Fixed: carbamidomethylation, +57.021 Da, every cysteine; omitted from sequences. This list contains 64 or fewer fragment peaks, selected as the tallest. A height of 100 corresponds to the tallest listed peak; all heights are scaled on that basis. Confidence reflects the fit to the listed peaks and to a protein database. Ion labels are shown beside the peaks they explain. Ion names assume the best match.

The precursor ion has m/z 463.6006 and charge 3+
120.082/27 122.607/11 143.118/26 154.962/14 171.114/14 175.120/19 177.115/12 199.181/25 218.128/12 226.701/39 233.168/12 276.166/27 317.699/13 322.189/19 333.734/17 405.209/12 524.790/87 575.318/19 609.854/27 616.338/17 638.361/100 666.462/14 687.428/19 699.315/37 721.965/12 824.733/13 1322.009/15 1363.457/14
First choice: none found
Observed mass: 1387.780 Da

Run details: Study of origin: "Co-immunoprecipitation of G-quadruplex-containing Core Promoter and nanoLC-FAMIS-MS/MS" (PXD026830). The sample was obtained from Homo sapiens. The study asks how G-quadruplex structures in core promoter DNA influence transcription by identifying nuclear proteins that bind a biotin-labeled G4-forming core promoter DNA. Pull-downs with HEK293T nuclear extract were done with or without the G4-stabilizing ligand TMPyP4 (20 µM). Peptides were produced with trypsin as the protease. The fragmentation method was HCD, and the measurements were made on Orbitrap Exploris 480.